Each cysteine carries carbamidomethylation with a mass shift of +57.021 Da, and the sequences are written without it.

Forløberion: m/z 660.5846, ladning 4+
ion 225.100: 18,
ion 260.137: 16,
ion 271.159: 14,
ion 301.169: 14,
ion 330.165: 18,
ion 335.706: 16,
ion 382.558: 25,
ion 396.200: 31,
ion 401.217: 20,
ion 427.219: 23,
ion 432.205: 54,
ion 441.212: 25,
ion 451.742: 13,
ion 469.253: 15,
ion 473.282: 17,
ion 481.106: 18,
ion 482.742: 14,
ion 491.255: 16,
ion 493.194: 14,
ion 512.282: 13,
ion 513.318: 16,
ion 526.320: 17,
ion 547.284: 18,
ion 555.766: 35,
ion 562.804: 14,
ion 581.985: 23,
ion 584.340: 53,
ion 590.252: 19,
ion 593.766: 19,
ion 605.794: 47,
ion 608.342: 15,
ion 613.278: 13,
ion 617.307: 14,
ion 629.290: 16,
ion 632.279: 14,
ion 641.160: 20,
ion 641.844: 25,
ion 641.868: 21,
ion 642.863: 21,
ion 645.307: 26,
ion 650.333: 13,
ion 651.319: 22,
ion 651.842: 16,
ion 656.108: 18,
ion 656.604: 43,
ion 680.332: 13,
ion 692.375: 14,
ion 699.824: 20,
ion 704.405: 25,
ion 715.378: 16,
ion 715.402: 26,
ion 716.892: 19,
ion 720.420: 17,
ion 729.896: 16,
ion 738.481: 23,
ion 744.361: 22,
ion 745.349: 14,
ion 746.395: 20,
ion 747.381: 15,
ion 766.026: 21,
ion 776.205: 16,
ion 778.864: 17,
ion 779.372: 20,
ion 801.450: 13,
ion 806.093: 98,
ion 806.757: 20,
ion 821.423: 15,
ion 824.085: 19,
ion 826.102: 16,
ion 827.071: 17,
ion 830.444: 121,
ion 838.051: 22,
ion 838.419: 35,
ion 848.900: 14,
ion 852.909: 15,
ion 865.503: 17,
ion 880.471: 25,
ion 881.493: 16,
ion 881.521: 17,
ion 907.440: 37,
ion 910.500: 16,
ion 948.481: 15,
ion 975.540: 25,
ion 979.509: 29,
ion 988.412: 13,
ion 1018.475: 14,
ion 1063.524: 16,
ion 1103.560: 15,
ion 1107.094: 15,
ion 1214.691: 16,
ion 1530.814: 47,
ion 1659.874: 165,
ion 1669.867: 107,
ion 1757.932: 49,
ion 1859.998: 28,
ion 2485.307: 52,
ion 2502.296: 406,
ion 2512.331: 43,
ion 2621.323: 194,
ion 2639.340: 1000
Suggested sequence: HSGRPGGMTVETFDQLQQRIPER, firm
Mods: none
Molecular formula: C111H179N37O36S
Calculated mass: 2638.3034 Da
Mass error: +2.2 ppm
Share of listed intensity explained: 52%
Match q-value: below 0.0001
Observed mass: 2638.309 Da
Stretches of unproven order: G3-M8, Q15-Q18, P21-R23
Fragment ions:
401.217	y3 +PER
335.706	y5++ +RI
584.340	y9++
641.844	y10++ +D
715.378	y11++ +F
1530.814	y12 +T
1659.874	y13 +E
830.444	y13++
1859.998	y15 +TV
2502.296	y22
225.100	b2 +HS
441.212	b9++
605.794	b12++ +VET
1063.524	b19++
821.423	y13-H2O++
432.205	b9-H2O++
848.900	b16-NH3++
2639.340	precursor
493.194	int(ETFD)

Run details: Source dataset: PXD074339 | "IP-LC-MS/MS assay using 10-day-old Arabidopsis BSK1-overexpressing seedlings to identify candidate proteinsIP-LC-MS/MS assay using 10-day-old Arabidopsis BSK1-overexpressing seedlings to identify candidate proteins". The sample was taken from Arabidopsis thaliana. Experimental condition: material: seedlings; time: 10 days; extract: anti-GFP immunoprecipitation. Proteolysis was carried out with trypsin. Fragment spectra were generated by CID and measured on timsTOF Pro.